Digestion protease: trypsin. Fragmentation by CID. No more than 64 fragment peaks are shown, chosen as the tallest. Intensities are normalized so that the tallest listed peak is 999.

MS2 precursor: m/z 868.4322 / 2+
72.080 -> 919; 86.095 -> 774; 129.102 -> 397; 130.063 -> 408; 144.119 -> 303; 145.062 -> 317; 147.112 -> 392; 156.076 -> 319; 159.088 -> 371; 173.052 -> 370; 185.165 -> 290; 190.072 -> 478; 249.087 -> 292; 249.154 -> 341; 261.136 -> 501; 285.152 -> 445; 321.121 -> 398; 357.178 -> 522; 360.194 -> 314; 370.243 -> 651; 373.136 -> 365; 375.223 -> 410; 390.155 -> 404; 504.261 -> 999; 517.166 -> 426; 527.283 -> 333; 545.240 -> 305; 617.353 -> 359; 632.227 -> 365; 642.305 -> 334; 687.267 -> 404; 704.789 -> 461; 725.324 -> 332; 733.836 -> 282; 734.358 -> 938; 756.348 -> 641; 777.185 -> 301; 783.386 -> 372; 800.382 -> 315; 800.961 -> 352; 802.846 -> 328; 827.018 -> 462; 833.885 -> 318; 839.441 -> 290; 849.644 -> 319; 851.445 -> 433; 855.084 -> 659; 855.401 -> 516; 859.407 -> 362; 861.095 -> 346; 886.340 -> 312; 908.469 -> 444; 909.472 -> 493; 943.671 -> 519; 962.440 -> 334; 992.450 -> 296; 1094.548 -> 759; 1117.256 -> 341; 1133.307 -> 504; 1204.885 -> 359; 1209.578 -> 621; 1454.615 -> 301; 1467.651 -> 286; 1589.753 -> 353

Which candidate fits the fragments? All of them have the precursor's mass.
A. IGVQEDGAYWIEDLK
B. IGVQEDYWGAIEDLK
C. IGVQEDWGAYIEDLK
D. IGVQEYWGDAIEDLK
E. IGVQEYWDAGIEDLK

Candidate C. For the b and y ions, the match counts are 11 for A, 11 for B, 13 for C, 9 for D and 9 for E.

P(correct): 0.99
Ions assigned: 504.261 [y4]; 72.080 [imm V]; 86.095 [imm L/I]; 1094.548 [y9]; 1209.578 [y10]; 357.178 [internal-VQE]; 909.472 [y8 iso1]; 285.152 [internal-GVQ]; 908.469 [y8]; 851.445 [y7]; 375.223 [y3]; 129.102 [y1-H2O]; 147.112 [y1]; 783.386 [y13(2+)]; 373.136 [internal-QED]; 617.353 [y5]; 1589.753 [b14]; 642.305 [b6]; 527.283 [b5]; 725.324 [y12-NH3(2+)]; 733.836 [y12(2+)]